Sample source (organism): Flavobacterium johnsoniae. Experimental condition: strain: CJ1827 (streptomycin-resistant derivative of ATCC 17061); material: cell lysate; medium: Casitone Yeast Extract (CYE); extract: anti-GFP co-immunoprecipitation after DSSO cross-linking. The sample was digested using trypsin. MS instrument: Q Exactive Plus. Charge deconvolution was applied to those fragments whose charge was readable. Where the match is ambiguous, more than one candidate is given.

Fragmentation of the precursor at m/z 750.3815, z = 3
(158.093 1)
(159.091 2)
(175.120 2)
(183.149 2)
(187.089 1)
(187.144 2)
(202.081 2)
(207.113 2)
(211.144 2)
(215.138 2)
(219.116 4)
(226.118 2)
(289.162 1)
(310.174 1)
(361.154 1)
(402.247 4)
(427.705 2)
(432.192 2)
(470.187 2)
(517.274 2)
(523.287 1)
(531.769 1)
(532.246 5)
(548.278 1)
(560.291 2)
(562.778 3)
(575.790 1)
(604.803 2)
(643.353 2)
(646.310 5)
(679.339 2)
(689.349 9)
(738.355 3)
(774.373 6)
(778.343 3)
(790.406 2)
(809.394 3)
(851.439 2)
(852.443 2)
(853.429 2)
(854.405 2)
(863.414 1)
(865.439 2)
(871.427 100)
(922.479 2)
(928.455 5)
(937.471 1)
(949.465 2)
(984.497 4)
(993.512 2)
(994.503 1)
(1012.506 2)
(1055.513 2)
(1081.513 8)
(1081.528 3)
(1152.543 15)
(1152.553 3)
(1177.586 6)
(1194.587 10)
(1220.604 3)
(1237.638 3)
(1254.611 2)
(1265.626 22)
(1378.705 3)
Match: IPFADH[+57.0215]IAASNALPQEDINR (prob. 0.50) / IPFAD[+57.0215]HIAASNALPQEDINR (prob. 0.20)
The doubt is over which residue is modified.
Marked peaks under the best match:
(158.093 1) = y1-NH3
(159.091 2) = n/a
(175.120 2) = y1
(183.149 2) = a2
(187.089 1) = n/a
(187.144 2) = n/a
(202.081 2) = int. SN
(207.113 2) = n/a
(211.144 2) = b2
(215.138 2) = n/a
(219.116 4) = n/a
(226.118 2) = int. PQ
(289.162 1) = y2
(310.174 1) = n/a
(361.154 1) = n/a
(402.247 4) = y3
(427.705 2) = y7-NH3++
(432.192 2) = n/a
(470.187 2) = int. PQED
(517.274 2) = y4
(523.287 1) = n/a
(531.769 1) = b10-H2O++
(532.246 5) = n/a
(548.278 1) = n/a
(560.291 2) = n/a
(562.778 3) = n/a
(575.790 1) = n/a
(604.803 2) = n/a
(643.353 2) = n/a
(646.310 5) = y5
(679.339 2) = n/a
(689.349 9) = n/a
(738.355 3) = b6
(774.373 6) = y6
(778.343 3) = n/a
(790.406 2) = n/a
(809.394 3) = n/a
(851.439 2) = b7
(852.443 2) = n/a
(853.429 2) = y15++
(854.405 2) = y7-NH3
(863.414 1) = n/a
(865.439 2) = n/a
(871.427 100) = y7
(922.479 2) = b8
(928.455 5) = n/a
(937.471 1) = y17-H2O++
(949.465 2) = n/a
(984.497 4) = y8
(993.512 2) = b9
(994.503 1) = n/a
(1012.506 2) = n/a
(1055.513 2) = n/a
(1081.513 8) = n/a
(1081.528 3) = n/a
(1152.543 15) = n/a
(1152.553 3) = y10-NH3
(1177.586 6) = n/a
(1194.587 10) = b11
(1220.604 3) = n/a
(1237.638 3) = a12
(1254.611 2) = n/a
(1265.626 22) = b12
(1378.705 3) = b13